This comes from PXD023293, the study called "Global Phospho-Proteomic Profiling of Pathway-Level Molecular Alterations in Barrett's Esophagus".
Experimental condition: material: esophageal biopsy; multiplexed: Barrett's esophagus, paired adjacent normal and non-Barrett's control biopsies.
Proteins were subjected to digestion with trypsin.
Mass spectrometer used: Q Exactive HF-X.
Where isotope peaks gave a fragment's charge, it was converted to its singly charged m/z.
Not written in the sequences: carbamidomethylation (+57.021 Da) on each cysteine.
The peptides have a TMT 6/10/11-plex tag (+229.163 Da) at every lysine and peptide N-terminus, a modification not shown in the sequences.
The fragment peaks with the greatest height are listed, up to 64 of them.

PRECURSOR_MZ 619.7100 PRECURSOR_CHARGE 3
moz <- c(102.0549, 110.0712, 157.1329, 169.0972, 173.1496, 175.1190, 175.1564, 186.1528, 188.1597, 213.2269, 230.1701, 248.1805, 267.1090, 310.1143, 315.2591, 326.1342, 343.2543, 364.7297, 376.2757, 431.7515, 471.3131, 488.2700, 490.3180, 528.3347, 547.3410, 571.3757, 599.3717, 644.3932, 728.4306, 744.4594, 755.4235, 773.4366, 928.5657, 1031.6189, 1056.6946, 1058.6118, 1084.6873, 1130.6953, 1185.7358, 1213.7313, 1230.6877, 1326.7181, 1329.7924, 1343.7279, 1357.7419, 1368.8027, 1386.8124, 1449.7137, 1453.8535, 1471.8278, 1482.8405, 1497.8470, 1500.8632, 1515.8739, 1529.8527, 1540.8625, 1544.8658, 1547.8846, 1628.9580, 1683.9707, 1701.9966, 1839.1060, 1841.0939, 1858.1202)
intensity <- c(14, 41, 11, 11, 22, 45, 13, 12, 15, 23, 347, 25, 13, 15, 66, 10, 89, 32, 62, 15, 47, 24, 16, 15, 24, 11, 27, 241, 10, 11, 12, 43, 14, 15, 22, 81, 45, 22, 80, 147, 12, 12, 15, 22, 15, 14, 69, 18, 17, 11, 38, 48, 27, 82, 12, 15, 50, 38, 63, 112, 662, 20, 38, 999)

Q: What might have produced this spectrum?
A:
1) IQGAQKEPGNK: very high, 99%

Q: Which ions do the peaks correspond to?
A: 102.0549 (immonium E); 230.1701 (cleaved tag); 315.2591 (a1); 343.2543 (b1); 376.2757 (y1); 471.3131 (b2); 490.3180 (y2); 528.3347 (b3); 547.3410 (y3); 571.3757 (a4); 599.3717 (b4); 644.3932 (y4); 755.4235 (y5-18); 773.4366 (y5); 1056.6946 (a6); 1084.6873 (b6); 1130.6953 (y6); 1185.7358 (a7); 1213.7313 (b7); 1329.7924 (y8); 1368.8027 (y9-18); 1386.8124 (y9); 1497.8470 (y10-17)

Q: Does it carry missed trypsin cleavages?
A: 1 skipped, after K6.

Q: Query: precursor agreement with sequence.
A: Compared with the calculated m/z (619.7102), the error amounts to -0.4 ppm.

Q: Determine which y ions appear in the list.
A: y1, y2, y3, y4, y5, y6, y8 and y9.

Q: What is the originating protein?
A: Golgin subfamily B member 1 (GOLGB1, Q14789), residues 1994 to 2004.